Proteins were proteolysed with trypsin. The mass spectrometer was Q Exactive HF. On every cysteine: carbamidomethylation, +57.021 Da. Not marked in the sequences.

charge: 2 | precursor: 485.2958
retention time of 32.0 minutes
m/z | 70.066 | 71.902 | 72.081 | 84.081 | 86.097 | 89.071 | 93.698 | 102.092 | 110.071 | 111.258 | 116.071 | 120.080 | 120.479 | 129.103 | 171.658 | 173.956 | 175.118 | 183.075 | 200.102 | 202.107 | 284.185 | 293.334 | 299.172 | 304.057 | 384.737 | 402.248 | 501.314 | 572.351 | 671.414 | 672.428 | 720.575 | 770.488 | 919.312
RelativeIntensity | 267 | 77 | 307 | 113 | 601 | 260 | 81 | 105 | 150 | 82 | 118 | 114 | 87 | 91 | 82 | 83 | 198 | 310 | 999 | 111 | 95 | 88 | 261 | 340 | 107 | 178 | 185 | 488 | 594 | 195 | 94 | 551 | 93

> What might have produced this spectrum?
AQVVAVGLGR
Confidence: 99%
Close rivals: -

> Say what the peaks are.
{"175.118": "y1", "402.248": "y4", "501.314": "y5", "572.351": "y6", "671.414": "y7", "770.488": "y8", "200.102": "b2", "299.172": "b3", "183.075": "b2-NH3", "72.081": "V immonium", "86.097": "L/I immonium"}

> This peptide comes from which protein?
Chaperonin GroS protein (TGME49_273960, S8EZ13), residues 316 to 325.